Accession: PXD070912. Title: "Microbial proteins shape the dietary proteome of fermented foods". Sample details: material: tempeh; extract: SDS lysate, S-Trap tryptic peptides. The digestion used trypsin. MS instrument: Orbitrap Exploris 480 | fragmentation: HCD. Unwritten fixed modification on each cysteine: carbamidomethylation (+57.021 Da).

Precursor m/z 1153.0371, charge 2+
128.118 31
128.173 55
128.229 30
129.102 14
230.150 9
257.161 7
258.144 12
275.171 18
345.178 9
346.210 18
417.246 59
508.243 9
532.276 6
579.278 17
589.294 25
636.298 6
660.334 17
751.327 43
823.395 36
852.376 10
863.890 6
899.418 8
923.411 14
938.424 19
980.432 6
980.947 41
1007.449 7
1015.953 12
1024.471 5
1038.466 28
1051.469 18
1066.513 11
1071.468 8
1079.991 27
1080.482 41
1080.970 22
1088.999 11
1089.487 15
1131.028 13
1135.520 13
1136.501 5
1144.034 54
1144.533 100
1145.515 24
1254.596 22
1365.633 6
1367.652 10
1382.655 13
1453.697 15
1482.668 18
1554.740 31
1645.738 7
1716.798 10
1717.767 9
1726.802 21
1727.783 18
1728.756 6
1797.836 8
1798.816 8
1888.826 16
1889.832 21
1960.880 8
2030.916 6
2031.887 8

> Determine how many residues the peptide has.
22 residues in total.

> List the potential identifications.
1) TKDYAGDTAQTSKDYAGDAAQK (99%)

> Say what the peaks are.
y1-18 = 129.102; b2 = 230.150; y2-18 = 257.161; y2-17 = 258.144; y2 = 275.171; b3 = 345.178; y3 = 346.210; y4 = 417.246; b4 = 508.243; y5 = 532.276; b5 = 579.278; y6 = 589.294; b6 = 636.298; y7 = 660.334; b7 = 751.327; y8 = 823.395; b8 = 852.376; y17^2 = 863.890; y18^2 = 899.418; b9 = 923.411; y9 = 938.424; b19^2 = 980.432; y19^2 = 980.947; b20-17^2 = 1007.449; b20^2 = 1015.953; y20^2 = 1038.466; b10 = 1051.469; y10 = 1066.513; b21-17^2 = 1071.468; b21^2 = 1079.991; parent-18^2 = 1144.034; parent-17^2 = 1144.533; y12 = 1254.596; y13-17 = 1365.633; b13 = 1367.652; y13 = 1382.655; y14 = 1453.697; b14 = 1482.668; y15 = 1554.740; b15 = 1645.738; b16 = 1716.798; y17 = 1726.802; y18 = 1797.836; b18 = 1888.826; b18 iso1 = 1889.832; y19 = 1960.880; b20 = 2030.916

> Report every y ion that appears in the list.
y2, y3, y4, y5, y6, y7, y8, y9, y10, y12, y13, y14, y15, y17, y18, y19 and y20.

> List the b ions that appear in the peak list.
b2, b3, b4, b5, b6, b7, b8, b9, b10, b13, b14, b15, b16, b18, b19, b20 and b21.

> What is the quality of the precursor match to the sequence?
Theoretical m/z = 1153.0326, thus error = +3.9 ppm.